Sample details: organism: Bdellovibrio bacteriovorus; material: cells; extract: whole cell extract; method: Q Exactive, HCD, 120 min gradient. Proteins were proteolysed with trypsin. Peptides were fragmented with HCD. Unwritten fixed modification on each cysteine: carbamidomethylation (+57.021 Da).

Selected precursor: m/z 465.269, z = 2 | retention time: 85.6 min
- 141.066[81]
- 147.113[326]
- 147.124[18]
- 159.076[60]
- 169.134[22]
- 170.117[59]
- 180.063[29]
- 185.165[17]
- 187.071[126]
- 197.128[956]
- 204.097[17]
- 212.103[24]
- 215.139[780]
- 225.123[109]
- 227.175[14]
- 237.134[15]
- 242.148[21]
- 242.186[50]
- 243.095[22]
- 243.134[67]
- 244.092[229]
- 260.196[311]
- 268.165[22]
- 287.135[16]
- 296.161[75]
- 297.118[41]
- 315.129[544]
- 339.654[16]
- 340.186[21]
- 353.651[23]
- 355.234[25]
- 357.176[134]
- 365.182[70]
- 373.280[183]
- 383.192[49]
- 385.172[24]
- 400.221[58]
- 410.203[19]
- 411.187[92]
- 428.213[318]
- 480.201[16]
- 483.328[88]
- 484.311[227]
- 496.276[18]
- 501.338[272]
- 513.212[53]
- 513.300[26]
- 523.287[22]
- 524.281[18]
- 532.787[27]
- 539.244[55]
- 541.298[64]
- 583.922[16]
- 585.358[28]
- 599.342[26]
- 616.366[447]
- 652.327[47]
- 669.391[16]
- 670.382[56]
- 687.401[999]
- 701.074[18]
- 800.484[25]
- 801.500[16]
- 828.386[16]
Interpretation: EIADQLLK - 0.50 or EIADQILK - 0.50
I/L variants: identical fragment masses.
What each peak is (top candidate):
- y1, 147.113
- int AD-CO, 159.076
- int AD, 187.071
- a2, 215.139
- b2-H2O, 225.123
- int LL, 227.175
- int QL, 242.148
- y2-H2O, 242.186
- b2, 243.134
- int DQ, 244.092
- y2, 260.196
- b3-H2O, 296.161
- int ADQ, 315.129
- int QLL, 355.234
- int DQL, 357.176
- y3, 373.280
- b4-H2O, 411.187
- int IADQ, 428.213
- y4-H2O, 483.328
- y4-NH3, 484.311
- y4, 501.338
- b5-H2O, 539.244
- y5-NH3, 599.342
- y5, 616.366
- b6-H2O, 652.327
- y6-H2O, 669.391
- y6-NH3, 670.382
- y6, 687.401
- y7, 800.484